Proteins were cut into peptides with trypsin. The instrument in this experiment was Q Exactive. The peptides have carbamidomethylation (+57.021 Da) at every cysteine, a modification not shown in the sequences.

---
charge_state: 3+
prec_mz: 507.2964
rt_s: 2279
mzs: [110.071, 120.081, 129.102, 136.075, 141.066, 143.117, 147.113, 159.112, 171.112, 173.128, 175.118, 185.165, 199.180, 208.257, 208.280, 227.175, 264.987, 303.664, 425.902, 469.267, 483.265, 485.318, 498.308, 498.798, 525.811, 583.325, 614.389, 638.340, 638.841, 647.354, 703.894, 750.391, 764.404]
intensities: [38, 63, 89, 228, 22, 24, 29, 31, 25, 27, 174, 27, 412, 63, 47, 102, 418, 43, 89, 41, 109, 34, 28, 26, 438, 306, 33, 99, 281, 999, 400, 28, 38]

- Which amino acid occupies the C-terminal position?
  R, arginine.

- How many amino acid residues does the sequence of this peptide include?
  Residue count: 13.

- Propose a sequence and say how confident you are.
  {"LLQDLGLRQPPNR": 0.99}

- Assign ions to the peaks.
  [(143.117, "int. LG-CO"), (171.112, "int. LG"), (175.118, "y1"), (199.180, "a2"), (227.175, "b2"), (469.267, "y8²⁺"), (483.265, "y4"), (525.811, "y9²⁺"), (583.325, "y10²⁺"), (638.340, "y11-H2O²⁺"), (638.841, "y11-NH3²⁺"), (647.354, "y11²⁺"), (703.894, "y12²⁺"), (750.391, "y6-NH3")]

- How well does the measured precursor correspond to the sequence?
  The calculated m/z comes out at 507.2950, for an error of +2.8 ppm.

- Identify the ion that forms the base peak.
  m/z 647.354 is assigned as y11²⁺, that is, the last 11 residues (QDLGLRQPPNR), charge 2+.